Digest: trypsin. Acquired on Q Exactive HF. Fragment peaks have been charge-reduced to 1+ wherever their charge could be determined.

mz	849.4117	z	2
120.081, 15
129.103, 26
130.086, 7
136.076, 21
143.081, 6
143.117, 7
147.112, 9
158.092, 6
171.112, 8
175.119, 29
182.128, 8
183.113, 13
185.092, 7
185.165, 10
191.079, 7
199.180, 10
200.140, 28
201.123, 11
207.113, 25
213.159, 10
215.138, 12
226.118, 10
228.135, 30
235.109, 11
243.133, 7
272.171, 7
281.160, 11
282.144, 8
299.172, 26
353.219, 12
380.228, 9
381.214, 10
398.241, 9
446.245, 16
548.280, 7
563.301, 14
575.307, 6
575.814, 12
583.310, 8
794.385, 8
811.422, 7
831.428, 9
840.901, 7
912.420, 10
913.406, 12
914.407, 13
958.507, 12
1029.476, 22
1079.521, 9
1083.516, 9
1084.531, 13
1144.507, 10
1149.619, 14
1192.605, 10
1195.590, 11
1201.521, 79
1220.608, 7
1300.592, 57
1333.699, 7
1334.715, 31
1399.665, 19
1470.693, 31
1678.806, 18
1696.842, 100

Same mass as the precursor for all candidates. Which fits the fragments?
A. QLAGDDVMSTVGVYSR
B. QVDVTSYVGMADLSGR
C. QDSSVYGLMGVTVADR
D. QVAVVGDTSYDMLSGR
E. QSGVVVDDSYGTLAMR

QVAVVGDTSYDMLSGR, choice D. Ion types: b and y; matched: 1 for A, 3 for B, 1 for C, 11 for D and 2 for E.

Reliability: firm, 99%
Annotation: 175.12 [y1+] | 563.30 [y5+] | 1029.48 [y9+] | 1144.51 [y10+] | 1201.52 [y11+] | 1300.59 [y12+] | 1399.67 [y13+] | 1470.69 [y14+] | 228.14 [b2+] | 299.17 [b3+] | 398.24 [b4+] | 158.09 [y1-NH3+] | 281.16 [b3-H2O+] | 282.14 [b3-NH3+] | 380.23 [b4-H2O+] | 381.21 [b4-NH3+] | 200.14 [a2+] | 840.90 [parent-NH3++] | 143.12 [internal VA-CO] | 171.11 [internal VA] | 183.11 [internal LS-H2O] | 201.12 [internal LS] | 136.08 [imm. Y]